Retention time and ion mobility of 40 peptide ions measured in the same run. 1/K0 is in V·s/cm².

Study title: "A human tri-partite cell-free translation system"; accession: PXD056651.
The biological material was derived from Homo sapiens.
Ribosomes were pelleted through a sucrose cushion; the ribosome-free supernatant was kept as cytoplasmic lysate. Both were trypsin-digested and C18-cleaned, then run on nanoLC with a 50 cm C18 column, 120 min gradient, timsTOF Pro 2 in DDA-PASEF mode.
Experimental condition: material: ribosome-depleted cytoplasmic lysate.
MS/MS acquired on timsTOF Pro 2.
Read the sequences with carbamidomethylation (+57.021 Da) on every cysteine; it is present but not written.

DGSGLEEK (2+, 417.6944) RT 10.9 min; 1/K0 = 0.745
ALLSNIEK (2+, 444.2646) RT 44.2 min; 1/K0 = 0.793
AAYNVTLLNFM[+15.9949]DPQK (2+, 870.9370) RT 82.4 min; 1/K0 = 1.076
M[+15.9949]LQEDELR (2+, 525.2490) RT 26.9 min; 1/K0 = 0.847
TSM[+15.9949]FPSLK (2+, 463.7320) RT 44.8 min; 1/K0 = 0.796
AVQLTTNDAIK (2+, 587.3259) RT 41.1 min; 1/K0 = 0.897
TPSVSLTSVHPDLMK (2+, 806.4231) RT 65.7 min; 1/K0 = 1.101
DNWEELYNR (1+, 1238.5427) RT 58.4 min; 1/K0 = 1.537
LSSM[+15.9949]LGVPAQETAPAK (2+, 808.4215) RT 48.7 min; 1/K0 = 1.034
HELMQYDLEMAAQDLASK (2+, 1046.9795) RT 84.5 min; 1/K0 = 1.198
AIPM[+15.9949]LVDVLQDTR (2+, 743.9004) RT 91.5 min; 1/K0 = 1.014
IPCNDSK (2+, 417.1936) RT 9.2 min; 1/K0 = 0.742
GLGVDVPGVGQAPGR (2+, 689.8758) RT 65.9 min; 1/K0 = 0.952
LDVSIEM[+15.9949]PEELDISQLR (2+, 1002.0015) RT 91.1 min; 1/K0 = 1.150
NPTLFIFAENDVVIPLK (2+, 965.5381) RT 104.7 min; 1/K0 = 1.219
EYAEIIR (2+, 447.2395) RT 40.7 min; 1/K0 = 0.822
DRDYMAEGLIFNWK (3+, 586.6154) RT 91.9 min; 1/K0 = 0.850
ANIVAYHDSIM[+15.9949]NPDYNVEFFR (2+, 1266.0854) RT 79.8 min; 1/K0 = 1.275
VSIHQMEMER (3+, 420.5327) RT 33.8 min; 1/K0 = 0.727
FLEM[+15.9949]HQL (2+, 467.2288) RT 43.1 min; 1/K0 = 0.800
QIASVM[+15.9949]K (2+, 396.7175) RT 14.0 min; 1/K0 = 0.731
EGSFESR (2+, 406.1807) RT 11.5 min; 1/K0 = 0.752
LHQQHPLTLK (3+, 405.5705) RT 17.2 min; 1/K0 = 0.745
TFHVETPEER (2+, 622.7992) RT 31.6 min; 1/K0 = 0.934
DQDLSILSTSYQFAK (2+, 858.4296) RT 87.3 min; 1/K0 = 1.099
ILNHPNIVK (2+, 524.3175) RT 29.2 min; 1/K0 = 0.866
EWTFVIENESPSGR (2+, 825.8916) RT 77.6 min; 1/K0 = 1.052
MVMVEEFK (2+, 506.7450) RT 58.1 min; 1/K0 = 0.846
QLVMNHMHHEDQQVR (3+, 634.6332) RT 17.3 min; 1/K0 = 0.870
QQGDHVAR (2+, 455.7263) RT 5.1 min; 1/K0 = 0.753
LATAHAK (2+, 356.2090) RT 5.4 min; 1/K0 = 0.729
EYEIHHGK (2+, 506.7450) RT 9.0 min; 1/K0 = 0.805
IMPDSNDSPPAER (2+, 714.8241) RT 29.0 min; 1/K0 = 0.946
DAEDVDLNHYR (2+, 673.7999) RT 35.3 min; 1/K0 = 0.957
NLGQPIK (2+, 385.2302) RT 21.9 min; 1/K0 = 0.720
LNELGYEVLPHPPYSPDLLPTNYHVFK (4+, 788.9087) RT 98.8 min; 1/K0 = 1.003
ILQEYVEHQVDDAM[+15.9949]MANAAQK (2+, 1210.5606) RT 60.8 min; 1/K0 = 1.304
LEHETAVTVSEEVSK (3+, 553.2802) RT 35.1 min; 1/K0 = 0.784
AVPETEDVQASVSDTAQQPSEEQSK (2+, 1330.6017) RT 47.2 min; 1/K0 = 1.275
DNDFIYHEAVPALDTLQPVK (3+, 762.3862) RT 92.1 min; 1/K0 = 1.015